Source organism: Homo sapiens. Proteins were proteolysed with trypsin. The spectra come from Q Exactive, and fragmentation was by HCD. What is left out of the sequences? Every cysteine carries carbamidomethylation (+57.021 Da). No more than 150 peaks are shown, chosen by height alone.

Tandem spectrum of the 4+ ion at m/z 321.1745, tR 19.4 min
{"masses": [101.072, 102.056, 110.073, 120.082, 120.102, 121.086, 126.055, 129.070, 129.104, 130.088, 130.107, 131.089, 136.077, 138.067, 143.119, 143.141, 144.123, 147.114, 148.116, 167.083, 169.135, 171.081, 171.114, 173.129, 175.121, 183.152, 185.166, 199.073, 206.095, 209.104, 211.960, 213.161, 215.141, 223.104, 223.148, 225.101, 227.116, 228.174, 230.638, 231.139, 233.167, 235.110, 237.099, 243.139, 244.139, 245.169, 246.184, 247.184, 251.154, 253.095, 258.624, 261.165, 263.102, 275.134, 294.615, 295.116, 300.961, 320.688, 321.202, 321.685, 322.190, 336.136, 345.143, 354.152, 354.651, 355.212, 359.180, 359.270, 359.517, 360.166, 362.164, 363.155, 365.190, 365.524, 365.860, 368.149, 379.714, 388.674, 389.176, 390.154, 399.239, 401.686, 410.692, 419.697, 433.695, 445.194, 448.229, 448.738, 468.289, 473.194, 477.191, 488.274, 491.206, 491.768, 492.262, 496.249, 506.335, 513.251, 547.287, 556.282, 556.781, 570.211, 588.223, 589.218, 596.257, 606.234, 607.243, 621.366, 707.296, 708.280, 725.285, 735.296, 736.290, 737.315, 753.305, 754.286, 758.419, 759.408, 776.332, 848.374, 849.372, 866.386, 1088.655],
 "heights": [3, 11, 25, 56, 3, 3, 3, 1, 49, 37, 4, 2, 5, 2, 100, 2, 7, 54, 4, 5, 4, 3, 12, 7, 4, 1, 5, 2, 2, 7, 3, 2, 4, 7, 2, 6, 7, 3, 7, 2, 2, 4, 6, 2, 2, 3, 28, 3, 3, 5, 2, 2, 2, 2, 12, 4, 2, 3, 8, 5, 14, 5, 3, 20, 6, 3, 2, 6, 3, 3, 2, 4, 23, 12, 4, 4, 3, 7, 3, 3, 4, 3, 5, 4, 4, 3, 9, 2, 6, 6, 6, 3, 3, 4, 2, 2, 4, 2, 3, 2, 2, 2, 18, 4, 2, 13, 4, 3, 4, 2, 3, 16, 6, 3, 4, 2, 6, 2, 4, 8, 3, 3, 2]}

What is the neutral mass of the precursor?
1280.669 Da, calculated as (m/z − 1.00728) × 4.

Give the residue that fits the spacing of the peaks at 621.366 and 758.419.
A difference of 137.053 is observed; it matches histidine (H), residue mass 137.059.

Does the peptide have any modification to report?
No, nothing to report.

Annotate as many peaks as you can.
immonium E at 102.056, immonium H at 110.073, immonium F at 120.082, immonium F M+1 at 121.086, y1-H2O at 129.104, y1-NH3 at 130.088, y1-H2O M+1 at 130.107, y1-NH3 M+1 at 131.089, a2 at 143.119, a2 M+1 at 144.123, y1 at 147.114, y1 M+1 at 148.116, b2 at 171.114, internal-LV-CO at 185.166, internal-LV at 213.161, internal-SH at 225.101, y2-H2O at 228.174, internal-DF-CO at 235.110, y2 at 246.184, internal-HD at 253.095, internal-DF at 263.102, y3 at 359.270, y6 2+ at 379.714, b7 2+ at 388.674, b7 2+ M+1 at 389.176, internal-HHD at 390.154, internal-SHHD at 477.191, internal-ESHH at 491.206, y8 2+ at 491.768, y4 at 506.335, internal-HDFL at 513.251, y9-H2O 2+ at 547.287, y9 2+ at 556.282, y9 2+ M+1 at 556.781, y5 at 621.366, y6 at 758.419, b7 at 776.332

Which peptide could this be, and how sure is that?
GIESHHDFLVK
Match confidence: firm, 99%